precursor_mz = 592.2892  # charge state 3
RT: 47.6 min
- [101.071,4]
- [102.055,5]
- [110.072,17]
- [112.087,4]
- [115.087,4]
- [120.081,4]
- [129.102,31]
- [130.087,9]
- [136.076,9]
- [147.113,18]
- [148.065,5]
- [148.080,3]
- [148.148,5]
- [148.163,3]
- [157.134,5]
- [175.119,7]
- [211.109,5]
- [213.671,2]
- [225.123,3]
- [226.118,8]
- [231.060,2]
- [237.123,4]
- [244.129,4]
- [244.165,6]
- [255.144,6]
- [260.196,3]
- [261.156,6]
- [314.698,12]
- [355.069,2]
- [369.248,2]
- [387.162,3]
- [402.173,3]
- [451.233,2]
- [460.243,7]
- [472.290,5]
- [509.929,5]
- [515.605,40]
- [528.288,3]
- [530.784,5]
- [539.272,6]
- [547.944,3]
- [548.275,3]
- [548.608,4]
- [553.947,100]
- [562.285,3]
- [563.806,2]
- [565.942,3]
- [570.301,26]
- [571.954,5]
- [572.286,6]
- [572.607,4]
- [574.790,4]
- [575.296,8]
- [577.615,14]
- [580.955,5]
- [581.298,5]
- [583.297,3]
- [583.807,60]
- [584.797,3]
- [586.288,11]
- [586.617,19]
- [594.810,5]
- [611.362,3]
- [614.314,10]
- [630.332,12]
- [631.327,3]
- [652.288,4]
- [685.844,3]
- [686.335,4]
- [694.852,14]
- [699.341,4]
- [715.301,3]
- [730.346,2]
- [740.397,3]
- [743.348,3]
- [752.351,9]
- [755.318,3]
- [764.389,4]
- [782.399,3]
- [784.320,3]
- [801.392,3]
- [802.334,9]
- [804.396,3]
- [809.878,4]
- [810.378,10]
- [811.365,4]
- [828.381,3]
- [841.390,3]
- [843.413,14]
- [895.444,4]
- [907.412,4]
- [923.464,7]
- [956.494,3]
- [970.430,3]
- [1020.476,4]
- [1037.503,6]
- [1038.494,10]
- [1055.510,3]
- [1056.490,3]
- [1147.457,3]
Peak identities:
imm. Q: 101.07
imm. E: 102.06
imm. R-NH3: 112.09
y1: 175.12
b2: 231.06
y2-NH3: 255.14
y5²⁺: 314.70
b3: 387.16
y4: 472.29
y13³⁺: 515.61
y9²⁺: 530.78
y14³⁺: 553.95
prec-H2O³⁺: 586.29
prec-NH3³⁺: 586.62
y10²⁺: 594.81
y5-NH3: 611.36
y11²⁺: 630.33
b11²⁺: 652.29
y12-H2O²⁺: 685.84
y12-NH3²⁺: 686.34
y12²⁺: 694.85
b6: 715.30
y6-NH3: 740.40
b13-H2O²⁺: 743.35
b13²⁺: 752.35
y13-NH3²⁺: 764.39
b7-H2O: 784.32
b7: 802.33
y7-NH3: 843.41
y8-NH3: 956.49
b10: 1147.46
ID: DDREAQSICERVTPR
Probability: 99%
Molecular formula: C70H119N25O27S
Matched intensity: 42%
Cleavages seen: 11 of 14
Precursor neutral mass: 1773.846 Da
Stretches of unproven order: I8-E10, V12-T13

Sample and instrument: Sample organism: Mus musculus. Proteins were proteolysed with trypsin. Instrument used: Q Exactive HF. Fragmentation used: HCD.